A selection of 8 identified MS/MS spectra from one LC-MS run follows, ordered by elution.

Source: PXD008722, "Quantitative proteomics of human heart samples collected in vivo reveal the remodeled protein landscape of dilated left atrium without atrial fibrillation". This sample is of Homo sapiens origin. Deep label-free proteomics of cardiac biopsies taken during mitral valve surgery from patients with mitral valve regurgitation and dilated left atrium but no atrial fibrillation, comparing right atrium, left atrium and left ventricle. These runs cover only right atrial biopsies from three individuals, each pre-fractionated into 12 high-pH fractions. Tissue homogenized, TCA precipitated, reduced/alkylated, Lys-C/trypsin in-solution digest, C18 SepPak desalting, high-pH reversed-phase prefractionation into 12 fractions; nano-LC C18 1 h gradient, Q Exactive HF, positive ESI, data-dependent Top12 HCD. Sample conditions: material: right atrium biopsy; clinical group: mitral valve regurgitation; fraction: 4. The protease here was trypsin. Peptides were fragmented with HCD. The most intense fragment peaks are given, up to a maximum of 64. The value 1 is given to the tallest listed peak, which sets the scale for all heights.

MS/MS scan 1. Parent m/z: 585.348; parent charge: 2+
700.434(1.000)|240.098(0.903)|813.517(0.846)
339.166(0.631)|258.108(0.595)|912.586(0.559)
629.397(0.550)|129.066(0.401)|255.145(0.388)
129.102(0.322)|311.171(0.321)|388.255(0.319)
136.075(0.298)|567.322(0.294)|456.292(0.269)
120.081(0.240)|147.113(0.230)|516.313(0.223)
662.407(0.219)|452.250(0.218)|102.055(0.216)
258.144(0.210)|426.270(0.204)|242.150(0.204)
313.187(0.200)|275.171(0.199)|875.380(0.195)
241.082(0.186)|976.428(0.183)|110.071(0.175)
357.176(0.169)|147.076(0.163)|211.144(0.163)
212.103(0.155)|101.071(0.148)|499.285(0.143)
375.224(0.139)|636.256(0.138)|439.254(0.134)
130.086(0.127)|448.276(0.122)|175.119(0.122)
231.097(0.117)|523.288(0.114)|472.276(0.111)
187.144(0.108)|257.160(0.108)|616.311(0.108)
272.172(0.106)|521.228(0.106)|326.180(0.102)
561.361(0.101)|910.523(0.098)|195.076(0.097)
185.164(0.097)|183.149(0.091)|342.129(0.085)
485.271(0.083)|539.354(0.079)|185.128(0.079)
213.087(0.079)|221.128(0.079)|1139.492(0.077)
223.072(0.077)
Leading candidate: EQVLALQLQK (near certain)
Modifications: none; Calculated monoisotopic mass: 1168.6816 Da; Protein match: Myosin-6 (MYH6, P13533)
Fragment assignments: 147.113 = y1+; 275.171 = y2+; 388.255 = y3+; 516.313 = y4+; 629.397 = y5+; 700.434 = y6+; 813.517 = y7+; 912.586 = y8+; 258.108 = b2+; 357.176 = b3+; 129.102 = y1-H2O+; 130.086 = y1-NH3+; 257.160 = y2-H2O+; 258.144 = y2-NH3+; 499.285 = y4-NH3+; 240.098 = b2-H2O+; 241.082 = b2-NH3+; 339.166 = b3-H2O+; 452.250 = b4-H2O+; 523.288 = b5-H2O+; 102.055 = a1+; 185.128 = internal LA; 242.150 = internal LQ; 313.187 = internal ALQ; 426.270 = internal LALQ; 101.071 = imm Q

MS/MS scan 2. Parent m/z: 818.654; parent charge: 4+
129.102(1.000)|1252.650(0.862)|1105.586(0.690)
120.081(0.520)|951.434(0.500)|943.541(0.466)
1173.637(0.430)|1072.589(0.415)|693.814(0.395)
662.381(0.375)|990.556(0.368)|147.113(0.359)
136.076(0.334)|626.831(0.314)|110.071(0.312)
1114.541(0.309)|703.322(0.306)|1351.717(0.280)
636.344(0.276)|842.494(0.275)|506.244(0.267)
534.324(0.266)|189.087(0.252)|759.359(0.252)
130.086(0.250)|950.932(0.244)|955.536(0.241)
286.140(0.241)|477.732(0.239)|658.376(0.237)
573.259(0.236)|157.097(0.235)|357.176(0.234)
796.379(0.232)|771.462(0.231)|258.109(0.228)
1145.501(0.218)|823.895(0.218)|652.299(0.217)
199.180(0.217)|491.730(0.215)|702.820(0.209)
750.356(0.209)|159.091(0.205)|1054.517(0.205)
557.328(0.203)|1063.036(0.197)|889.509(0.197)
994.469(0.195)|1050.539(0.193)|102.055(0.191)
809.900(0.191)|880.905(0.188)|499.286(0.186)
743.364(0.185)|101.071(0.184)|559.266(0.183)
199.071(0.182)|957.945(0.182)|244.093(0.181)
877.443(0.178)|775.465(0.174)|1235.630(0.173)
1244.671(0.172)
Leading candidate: KGDVVHC[+57.0215]WYTGTLQDGTVFDTNIQTSAKK via the M+2 peak (near certain)
Modifications: carbamidomethylation on C7; Calculated monoisotopic mass: 3268.5823 Da; Protein match: Peptidyl-prolyl cis-trans isomerase FKBP3 (FKBP3, Q00688)
Fragment assignments: 147.113 = y1+; 534.324 = y5+; 662.381 = y6+; 775.465 = y7+; 889.509 = y8+; 990.556 = y9+; 1105.586 = y10+; 1252.650 = y11+; 626.831 = y11++; 1351.717 = y12+; 1063.036 = y20++; 499.286 = b5+; 636.344 = b6+; 796.379 = b7+; 491.730 = b8++; 573.259 = b9++; 652.299 = b11++; 702.820 = b12++; 759.359 = b13++; 880.905 = b15++; 129.102 = y1-H2O+; 130.086 = y1-NH3+; 1235.630 = y11-NH3+; 1054.517 = y20-NH3++; 693.814 = b12-H2O++; 750.356 = b13-H2O++; 950.932 = b17-H2O++; 951.434 = b17-NH3++; 189.087 = internal TS; 244.093 = internal QD; 357.176 = internal LQD; 101.071 = imm Q; 110.071 = imm H; 120.081 = imm F; 136.076 = imm Y; 159.091 = imm W; 703.322 = b12++ isotope

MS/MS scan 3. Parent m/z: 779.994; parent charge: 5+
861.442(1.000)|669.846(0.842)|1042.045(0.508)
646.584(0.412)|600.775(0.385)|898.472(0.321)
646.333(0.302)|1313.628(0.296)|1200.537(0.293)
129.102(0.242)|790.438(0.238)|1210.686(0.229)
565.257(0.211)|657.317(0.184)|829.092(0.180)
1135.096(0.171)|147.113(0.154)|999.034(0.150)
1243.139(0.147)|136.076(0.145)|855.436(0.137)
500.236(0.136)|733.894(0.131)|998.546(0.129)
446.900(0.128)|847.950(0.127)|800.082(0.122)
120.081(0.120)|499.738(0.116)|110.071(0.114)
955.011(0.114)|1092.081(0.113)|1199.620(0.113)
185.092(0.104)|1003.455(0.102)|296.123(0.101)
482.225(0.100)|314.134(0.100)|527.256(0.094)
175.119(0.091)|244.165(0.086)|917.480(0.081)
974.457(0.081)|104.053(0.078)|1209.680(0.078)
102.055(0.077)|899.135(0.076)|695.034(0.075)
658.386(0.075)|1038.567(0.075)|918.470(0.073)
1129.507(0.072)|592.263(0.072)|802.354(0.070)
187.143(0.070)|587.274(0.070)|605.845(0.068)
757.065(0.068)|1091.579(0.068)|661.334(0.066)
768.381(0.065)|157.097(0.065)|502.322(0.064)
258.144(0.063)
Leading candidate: KHNLFEDNMALPSESVSSLTDLKPPTGSNQASPARR via the M+1 peak (very likely)
Modifications: none; Calculated monoisotopic mass: 3893.9330 Da; Protein match: Protein Niban 1 (NIBAN1, Q9BZQ8)
Fragment assignments: 175.119 = y1+; 669.846 = y13++; 446.900 = y13+++; 733.894 = y14++; 790.438 = y15++; 847.950 = y16++; 898.472 = y17++; 955.011 = y18++; 1042.045 = y20++; 695.034 = y20+++; 1091.579 = y21++; 1135.096 = y22++; 757.065 = y22+++; 1199.620 = y23++; 800.082 = y23+++; 1243.139 = y24++; 829.092 = y24+++; 861.442 = y25+++; 899.135 = y26+++; 499.738 = b8++; 1129.507 = b9+; 565.257 = b9++; 1200.537 = b10+; 600.775 = b10++; 1313.628 = b11+; 657.317 = b11++; 661.334 = y13-NH3++; 592.263 = b10-NH3++; 157.097 = internal PS-CO; 185.092 = internal PS; 296.123 = internal PSE-H2O; 314.134 = internal PSE; 500.236 = internal PSESV; 102.055 = imm E; 104.053 = imm M; 110.071 = imm H; 120.081 = imm F; 1092.081 = y21++ isotope

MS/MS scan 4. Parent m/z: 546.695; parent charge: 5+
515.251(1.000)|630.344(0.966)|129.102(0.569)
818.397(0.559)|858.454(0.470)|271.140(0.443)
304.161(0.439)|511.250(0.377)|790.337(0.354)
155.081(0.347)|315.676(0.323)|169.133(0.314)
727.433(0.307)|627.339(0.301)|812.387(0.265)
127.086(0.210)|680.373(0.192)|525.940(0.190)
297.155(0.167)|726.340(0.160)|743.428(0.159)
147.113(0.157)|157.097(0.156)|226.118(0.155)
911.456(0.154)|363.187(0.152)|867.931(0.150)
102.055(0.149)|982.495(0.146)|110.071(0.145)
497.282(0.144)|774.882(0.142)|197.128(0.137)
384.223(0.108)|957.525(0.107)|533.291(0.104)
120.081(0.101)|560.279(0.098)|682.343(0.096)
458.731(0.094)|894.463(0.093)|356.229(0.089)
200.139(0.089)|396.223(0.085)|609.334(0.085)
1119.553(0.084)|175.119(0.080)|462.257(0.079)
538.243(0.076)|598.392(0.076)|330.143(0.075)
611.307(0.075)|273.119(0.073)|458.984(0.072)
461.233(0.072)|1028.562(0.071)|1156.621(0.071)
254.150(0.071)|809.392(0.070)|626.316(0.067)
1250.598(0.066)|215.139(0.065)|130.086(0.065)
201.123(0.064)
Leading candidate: VKVASIEIGPVSGQIMHAVGEEGGHVK via the M+1 peak (near certain)
Modifications: none; Calculated monoisotopic mass: 2727.4378 Da; Protein match: Titin (TTN, Q8WZ42)
Fragment assignments: 147.113 = y1+; 497.282 = y5+; 812.387 = y8+; 911.456 = y9+; 982.495 = y10+; 1119.553 = y11+; 560.279 = y11++; 1250.598 = y12+; 682.343 = y13++; 774.882 = y15++; 818.397 = y16++; 867.931 = y17++; 611.307 = y18+++; 598.392 = b6+; 727.433 = b7+; 129.102 = y1-H2O+; 130.086 = y1-NH3+; 809.392 = y16-H2O++; 254.150 = internal GPV; 273.119 = internal SGQ; 102.055 = imm E; 110.071 = imm H

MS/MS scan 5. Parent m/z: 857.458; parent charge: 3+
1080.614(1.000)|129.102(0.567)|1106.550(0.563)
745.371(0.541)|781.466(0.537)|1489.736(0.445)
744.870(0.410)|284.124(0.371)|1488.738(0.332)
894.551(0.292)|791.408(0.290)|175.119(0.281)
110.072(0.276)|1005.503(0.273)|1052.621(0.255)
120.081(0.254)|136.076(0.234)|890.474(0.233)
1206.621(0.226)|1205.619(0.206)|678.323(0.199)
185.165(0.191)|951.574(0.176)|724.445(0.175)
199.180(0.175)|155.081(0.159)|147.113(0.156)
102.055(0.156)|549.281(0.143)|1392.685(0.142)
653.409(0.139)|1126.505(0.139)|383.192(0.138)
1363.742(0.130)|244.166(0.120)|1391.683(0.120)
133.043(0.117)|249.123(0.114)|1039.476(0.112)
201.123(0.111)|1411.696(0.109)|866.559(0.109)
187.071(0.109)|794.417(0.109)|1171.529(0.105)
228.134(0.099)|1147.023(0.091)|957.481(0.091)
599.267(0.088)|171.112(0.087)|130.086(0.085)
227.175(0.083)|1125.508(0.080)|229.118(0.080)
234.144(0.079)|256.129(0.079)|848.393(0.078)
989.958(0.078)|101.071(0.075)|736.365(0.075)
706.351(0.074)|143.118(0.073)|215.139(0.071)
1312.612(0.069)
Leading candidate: VRAVNIAGIGEPGEVTDVIEMKDR via the M+2 peak (near certain)
Modifications: none; Calculated monoisotopic mass: 2567.3377 Da; Protein match: Titin (TTN, Q8WZ42)
Fragment assignments: 175.119 = y1+; 549.281 = y4+; 678.323 = y5+; 791.408 = y6+; 890.474 = y7+; 1005.503 = y8+; 1106.550 = y9+; 1205.619 = y10+; 1391.683 = y12+; 1488.738 = y13+; 744.870 = y13++; 653.409 = b6+; 724.445 = b7+; 781.466 = b8+; 894.551 = b9+; 951.574 = b10+; 1080.614 = b11+; 1363.742 = b14+; 736.365 = y13-NH3++; 120.081 = b2-NH3++; 866.559 = a9+; 1052.621 = a11+; 143.118 = internal AV-CO; 155.081 = internal PG; 171.112 = internal AV; 187.071 = internal GE; 201.123 = internal VT; 228.134 = internal NI; 229.118 = internal EV; 284.124 = internal GEP; 383.192 = internal PGEV; 599.267 = internal PGEVTD; 102.055 = imm E; 745.371 = y13++ isotope; 1206.621 = y10+ isotope; 1392.685 = y12+ isotope; 1489.736 = y13+ isotope

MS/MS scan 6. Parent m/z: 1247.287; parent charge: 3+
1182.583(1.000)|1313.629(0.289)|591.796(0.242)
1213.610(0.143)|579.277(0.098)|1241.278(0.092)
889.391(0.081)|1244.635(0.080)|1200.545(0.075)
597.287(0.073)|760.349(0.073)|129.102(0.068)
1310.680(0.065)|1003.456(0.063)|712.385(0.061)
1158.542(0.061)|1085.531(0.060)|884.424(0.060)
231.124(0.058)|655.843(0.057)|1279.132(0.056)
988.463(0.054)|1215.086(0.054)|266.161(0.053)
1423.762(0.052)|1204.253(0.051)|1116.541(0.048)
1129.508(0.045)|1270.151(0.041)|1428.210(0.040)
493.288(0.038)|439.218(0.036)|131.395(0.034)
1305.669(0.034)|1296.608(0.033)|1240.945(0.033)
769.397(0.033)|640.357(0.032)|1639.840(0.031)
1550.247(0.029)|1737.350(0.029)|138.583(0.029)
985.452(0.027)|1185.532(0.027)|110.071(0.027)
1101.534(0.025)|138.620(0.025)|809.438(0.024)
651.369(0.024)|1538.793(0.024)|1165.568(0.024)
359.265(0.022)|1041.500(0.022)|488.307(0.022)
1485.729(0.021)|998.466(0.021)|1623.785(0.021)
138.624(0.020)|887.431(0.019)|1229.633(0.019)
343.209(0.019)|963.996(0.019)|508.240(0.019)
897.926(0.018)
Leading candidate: KHNLFEDNMALPSESVSSLTDLKPPTGSNQASPAR via the M+1 peak (near certain)
Modifications: none; Calculated monoisotopic mass: 3737.8319 Da; Protein match: Protein Niban 1 (NIBAN1, Q9BZQ8)
Fragment assignments: 343.209 = y3+; 887.431 = y9+; 1085.531 = y11+; 1182.583 = y12+; 591.796 = y12++; 1310.680 = y13+; 655.843 = y13++; 1423.762 = y14+; 712.385 = y14++; 1538.793 = y15+; 1639.840 = y16+; 963.996 = y19++; 1213.610 = y24++; 1270.151 = y25++; 1305.669 = y26++; 1428.210 = y28++; 1485.729 = y29++; 1550.247 = y30++; 1623.785 = y31++; 1737.350 = y33++; 1204.253 = y34+++; 266.161 = b2+; 493.288 = b4+; 640.357 = b5+; 769.397 = b6+; 884.424 = b7+; 998.466 = b8+; 1129.508 = b9+; 1200.545 = b10+; 1313.629 = b11+; 1158.542 = b21++; 1215.086 = b22++; 1279.132 = b23++; 1165.568 = y12-NH3+; 1296.608 = b11-NH3+; 897.926 = b16-H2O++; 985.452 = b18-NH3++; 1041.500 = b19-H2O++; 1240.945 = prec-H2O+++; 1241.278 = prec-NH3+++; 110.071 = imm H

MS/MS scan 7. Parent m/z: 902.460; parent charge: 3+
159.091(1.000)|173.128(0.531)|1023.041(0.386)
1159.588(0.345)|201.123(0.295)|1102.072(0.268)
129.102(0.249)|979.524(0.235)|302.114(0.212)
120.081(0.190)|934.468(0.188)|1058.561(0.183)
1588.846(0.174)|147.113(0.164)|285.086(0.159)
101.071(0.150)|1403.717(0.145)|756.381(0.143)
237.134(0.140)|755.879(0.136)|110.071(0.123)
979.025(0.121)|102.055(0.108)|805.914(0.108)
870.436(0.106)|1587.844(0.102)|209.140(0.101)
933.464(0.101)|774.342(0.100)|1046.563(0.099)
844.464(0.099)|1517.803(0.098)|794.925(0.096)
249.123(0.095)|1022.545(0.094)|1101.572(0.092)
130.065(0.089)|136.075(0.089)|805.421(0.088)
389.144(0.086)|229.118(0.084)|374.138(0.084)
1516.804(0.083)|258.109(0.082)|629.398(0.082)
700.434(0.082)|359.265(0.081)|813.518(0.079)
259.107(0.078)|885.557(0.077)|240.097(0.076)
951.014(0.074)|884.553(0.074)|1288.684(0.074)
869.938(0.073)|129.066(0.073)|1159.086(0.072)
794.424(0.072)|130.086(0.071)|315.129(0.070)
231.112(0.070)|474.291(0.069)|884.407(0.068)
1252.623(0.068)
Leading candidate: SLWDSASGGGVVAIDNKIEQAMDLVK via the M+2 peak (near certain)
Modifications: none; Calculated monoisotopic mass: 2702.3585 Da; Protein match: TSC22 domain family protein 2 (TSC22D2, O75157)
Fragment assignments: 147.113 = y1+; 359.265 = y3+; 474.291 = y4+; 933.464 = y8+; 1046.563 = y9+; 1288.684 = y11+; 1403.717 = y12+; 1516.804 = y13+; 1587.844 = y14+; 794.424 = y14++; 979.025 = y19++; 1022.545 = y20++; 1101.572 = y22++; 1159.086 = y23++; 201.123 = b2+; 129.102 = y1-H2O+; 130.086 = y1-NH3+; 173.128 = a2+; 389.144 = internal WDS; 101.071 = imm Q; 102.055 = imm E; 159.091 = imm W; 794.925 = y14++ isotope; 934.468 = y8+ isotope; 979.524 = y19++ isotope; 1023.041 = y20++ isotope; 1102.072 = y22++ isotope; 1159.588 = y23++ isotope; 1517.803 = y13+ isotope; 1588.846 = y14+ isotope

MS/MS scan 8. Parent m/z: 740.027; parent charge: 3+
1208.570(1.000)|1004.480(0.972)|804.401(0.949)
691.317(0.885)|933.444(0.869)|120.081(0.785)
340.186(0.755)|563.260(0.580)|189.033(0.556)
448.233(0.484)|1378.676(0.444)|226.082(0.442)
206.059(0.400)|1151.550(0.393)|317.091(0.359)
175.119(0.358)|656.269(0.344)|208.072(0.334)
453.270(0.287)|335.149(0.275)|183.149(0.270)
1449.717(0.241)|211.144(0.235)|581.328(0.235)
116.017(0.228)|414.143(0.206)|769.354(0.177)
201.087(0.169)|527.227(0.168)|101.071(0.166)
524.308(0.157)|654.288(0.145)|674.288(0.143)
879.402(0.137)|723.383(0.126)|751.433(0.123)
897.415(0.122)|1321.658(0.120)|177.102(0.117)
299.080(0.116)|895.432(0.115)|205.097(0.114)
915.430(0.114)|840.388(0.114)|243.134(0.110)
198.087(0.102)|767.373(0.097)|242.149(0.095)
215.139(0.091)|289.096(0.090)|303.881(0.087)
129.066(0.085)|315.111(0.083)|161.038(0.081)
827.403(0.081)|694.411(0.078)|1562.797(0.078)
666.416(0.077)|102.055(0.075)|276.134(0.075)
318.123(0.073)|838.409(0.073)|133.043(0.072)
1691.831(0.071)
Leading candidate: [+27.9949]-C[+57.0215]QPLELAGLGFAELQDLC[+57.0215]R (very likely)
Modifications: formylation on the N-terminus, carbamidomethylation on C1 and carbamidomethylation on C18; Calculated monoisotopic mass: 2217.0558 Da; Protein match: Troponin I, cardiac muscle (TNNI3, P19429)
Fragment assignments: 175.119 = y1+; 335.149 = y2+; 448.233 = y3+; 563.260 = y4+; 691.317 = y5+; 804.401 = y6+; 933.444 = y7+; 1004.480 = y8+; 1151.550 = y9+; 1208.570 = y10+; 1321.658 = y11+; 1378.676 = y12+; 1449.717 = y13+; 1562.797 = y14+; 1691.831 = y15+; 189.033 = b1+; 317.091 = b2+; 414.143 = b3+; 527.227 = b4+; 656.269 = b5+; 769.354 = b6+; 840.388 = b7+; 897.415 = b8+; 318.123 = y2-NH3+; 674.288 = y5-NH3+; 915.430 = y7-H2O+; 299.080 = b2-H2O+; 879.402 = b8-H2O+; 161.038 = a1+; 289.096 = a2+; 129.066 = internal AG; 177.102 = internal GF-CO; 183.149 = internal PL-CO; 201.087 = internal AE; 205.097 = internal GF; 211.144 = internal PL; 215.139 = internal LE-CO; 242.149 = internal LQ; 243.134 = internal LE; 276.134 = internal GFA; 340.186 = internal PLE; 453.270 = internal PLEL; 524.308 = internal PLELA; 581.328 = internal PLELAG; 101.071 = imm Q; 102.055 = imm E; 120.081 = imm F; 133.043 = imm C(cam)